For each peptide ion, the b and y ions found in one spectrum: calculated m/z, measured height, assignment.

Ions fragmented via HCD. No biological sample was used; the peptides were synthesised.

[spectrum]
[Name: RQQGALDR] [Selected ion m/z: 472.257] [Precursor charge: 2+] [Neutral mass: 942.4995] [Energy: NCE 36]
{175.119, 100} (y1);
{285.167, 12} (b2);
{541.284, 36} (b5);
{654.368, 14} (b6);
{769.395, 56} (b7);
{787.406, 12} (y7)

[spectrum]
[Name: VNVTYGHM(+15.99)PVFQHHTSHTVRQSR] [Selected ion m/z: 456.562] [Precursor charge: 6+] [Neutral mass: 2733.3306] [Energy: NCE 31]
{175.119, 12} (y1);
{214.119, 38} (b2);
{373.717, 6} (y6++);
{390.210, 5} (y3);
{403.546, 19} (y10+++);
{449.233, 33} (y11+++);
{485.762, 9} (y8++);
{536.286, 53} (y9++);
{540.942, 34} (y13+++);
{604.816, 58} (y10++);
{606.315, 100} (y15+++);
{634.320, 22} (b6);
{655.327, 20} (y16+++);
{673.345, 38} (y11++);
{737.375, 13} (y12++);
{810.909, 17} (y13++);
{908.969, 19} (y15++)

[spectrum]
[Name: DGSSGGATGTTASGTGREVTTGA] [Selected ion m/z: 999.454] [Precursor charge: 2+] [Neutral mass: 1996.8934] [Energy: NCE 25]
{147.076, 7} (y2);
{173.056, 2} (b2);
{248.124, 27} (y3);
{260.088, 8} (b3);
{347.120, 4} (b4);
{349.172, 67} (y4);
{404.141, 6} (b5);
{448.240, 8} (y5);
{461.163, 12} (b6);
{532.200, 46} (b7);
{577.283, 7} (y6);
{633.247, 47} (b8);
{683.334, 3} (y15++);
{690.269, 16} (b9);
{733.384, 8} (y7);
{733.858, 7} (y16++);
{769.376, 3} (y17++);
{775.838, 22} (b18++);
{790.405, 42} (y8);
{797.887, 4} (y18++);
{825.372, 46} (b19++);
{826.398, 21} (y19++);
{869.914, 17} (y20++);
{875.896, 53} (b20++);
{891.453, 22} (y9);
{892.364, 10} (b11);
{913.430, 12} (y21++);
{926.419, 21} (b21++);
{941.940, 6} (y22++);
{948.474, 73} (y10);
{954.930, 16} (b22++);
{963.401, 21} (b12);
{1035.506, 100} (y11);
{1050.433, 12} (b13);
{1106.544, 58} (y12);
{1207.591, 57} (y13);
{1308.639, 23} (y14);
{1365.661, 54} (y15);
{1421.625, 5} (b17);
{1466.708, 28} (y16)

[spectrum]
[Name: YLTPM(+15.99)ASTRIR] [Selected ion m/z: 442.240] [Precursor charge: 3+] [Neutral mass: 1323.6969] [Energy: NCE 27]
{175.119, 4} (y1);
{277.155, 20} (b2);
{288.203, 1} (y2);
{316.696, 1} (y5++);
{352.214, 1} (y6++);
{378.202, 4} (b3);
{425.732, 3} (y7++);
{474.258, 56} (y8++);
{475.255, 6} (b4);
{524.782, 100} (y9++);
{581.324, 27} (y10++);
{703.421, 1} (y6);
{850.456, 1} (y7)

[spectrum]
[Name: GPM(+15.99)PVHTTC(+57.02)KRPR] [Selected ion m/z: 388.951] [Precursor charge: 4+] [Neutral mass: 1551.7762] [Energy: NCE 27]
{155.081, 18} (b2);
{175.119, 6} (y1);
{272.172, 5} (y2);
{302.117, 8} (b3);
{318.152, 6} (b6++);
{352.522, 33} (y8+++);
{358.703, 51} (y5++);
{385.545, 8} (y9+++);
{409.227, 22} (y6++);
{417.896, 100} (y10+++);
{459.751, 94} (y7++);
{466.908, 89} (y11+++);
{498.238, 8} (b5);
{499.259, 14} (y12+++);
{528.280, 88} (y8++);
{577.814, 25} (y9++);
{626.341, 40} (y10++)

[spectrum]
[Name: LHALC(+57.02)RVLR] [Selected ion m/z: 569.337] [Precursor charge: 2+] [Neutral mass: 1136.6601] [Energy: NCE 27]
{175.119, 100} (y1);
{251.150, 77} (b2);
{444.266, 13} (y7++);
{512.795, 20} (y8++);
{887.524, 19} (y7);
{963.556, 55} (b8)

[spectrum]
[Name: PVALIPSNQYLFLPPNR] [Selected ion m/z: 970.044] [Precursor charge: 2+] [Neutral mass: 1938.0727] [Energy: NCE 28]
{175.119, 1} (y1);
{197.128, 9} (b2);
{268.166, 35} (b3);
{381.250, 100} (b4);
{386.215, 2} (y3);
{483.267, 44} (y4);
{494.334, 42} (b5);
{591.386, 2} (b6);
{596.352, 6} (y5);
{678.419, 1} (b7);
{723.380, 8} (y12++);
{743.420, 4} (y6);
{779.922, 3} (y13++);
{792.461, 1} (b8);
{856.504, 3} (y7);
{871.983, 1} (y15++);
{920.520, 1} (b9);
{1019.567, 3} (y8);
{1083.583, 1} (b10);
{1147.626, 2} (y9);
{1196.667, 1} (b11);
{1261.669, 1} (y10);
{1343.736, 2} (b12);
{1348.701, 3} (y11);
{1445.754, 95} (y12);
{1456.820, 3} (b13);
{1558.838, 6} (y13);
{1671.922, 1} (y14);
{1742.959, 1} (y15)

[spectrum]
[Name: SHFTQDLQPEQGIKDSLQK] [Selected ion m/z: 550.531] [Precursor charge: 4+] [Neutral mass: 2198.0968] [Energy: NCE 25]
{147.113, 3} (y1);
{225.098, 2} (b2);
{358.654, 7} (b6++);
{372.167, 2} (b3);
{414.894, 10} (y11+++);
{415.196, 6} (b7++);
{473.214, 3} (b4);
{475.287, 3} (y4);
{479.225, 2} (b8++);
{508.790, 3} (y9++);
{573.312, 2} (y10++);
{590.314, 1} (y5);
{601.273, 3} (b5);
{621.838, 100} (y11++);
{685.867, 9} (y12++);
{716.300, 31} (b6);
{742.409, 2} (y13++);
{829.384, 10} (b7);
{888.515, 1} (y8);
{957.442, 2} (b8)

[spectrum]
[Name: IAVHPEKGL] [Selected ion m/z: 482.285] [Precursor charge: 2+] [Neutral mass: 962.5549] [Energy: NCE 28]
{132.102, 7} (y1);
{185.128, 38} (b2);
{189.123, 15} (y2);
{284.197, 7} (b3);
{317.218, 14} (y3);
{340.690, 37} (y6++);
{388.227, 3} (b7++);
{390.224, 28} (y7++);
{416.737, 9} (b8++);
{421.256, 37} (b4);
{425.743, 45} (y8++);
{446.261, 6} (y4);
{518.309, 1} (b5);
{543.314, 100} (y5);
{647.351, 5} (b6);
{680.373, 36} (y6);
{775.446, 12} (b7);
{779.441, 16} (y7);
{832.468, 5} (b8);
{850.478, 20} (y8)

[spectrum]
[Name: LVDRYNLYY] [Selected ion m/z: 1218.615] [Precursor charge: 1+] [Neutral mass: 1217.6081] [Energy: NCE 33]
{213.160, 10} (b2);
{328.187, 5} (b3);
{345.145, 5} (y2);
{484.288, 31} (b4);
{647.351, 6} (b5);
{761.394, 15} (b6);
{874.478, 15} (b7);
{891.436, 100} (y6);
{1006.463, 6} (y7);
{1037.542, 34} (b8);
{1105.531, 2} (y8)

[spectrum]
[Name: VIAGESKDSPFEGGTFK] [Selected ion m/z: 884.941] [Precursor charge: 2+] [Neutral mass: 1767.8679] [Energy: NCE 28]
{147.113, 7} (y1);
{213.160, 27} (b2);
{284.197, 9} (b3);
{294.181, 13} (y2);
{341.218, 5} (b4);
{395.229, 7} (y3);
{452.250, 4} (y4);
{470.261, 8} (b5);
{509.272, 20} (y5);
{557.293, 4} (b6);
{638.314, 6} (y6);
{650.314, 8} (y12++);
{659.320, 3} (b13++);
{685.388, 3} (b7);
{714.836, 4} (y13++);
{738.354, 5} (b15++);
{743.346, 31} (y14++);
{778.865, 100} (y15++);
{800.415, 15} (b8);
{835.407, 23} (y16++);
{882.436, 23} (y8);
{887.447, 9} (b9);
{969.468, 26} (y9);
{1084.495, 29} (y10);
{1131.568, 3} (b11);
{1212.589, 11} (y11);
{1260.611, 6} (b12);
{1299.622, 27} (y12);
{1428.664, 5} (y13);
{1475.701, 4} (b15);
{1485.686, 12} (y14);
{1556.723, 17} (y15)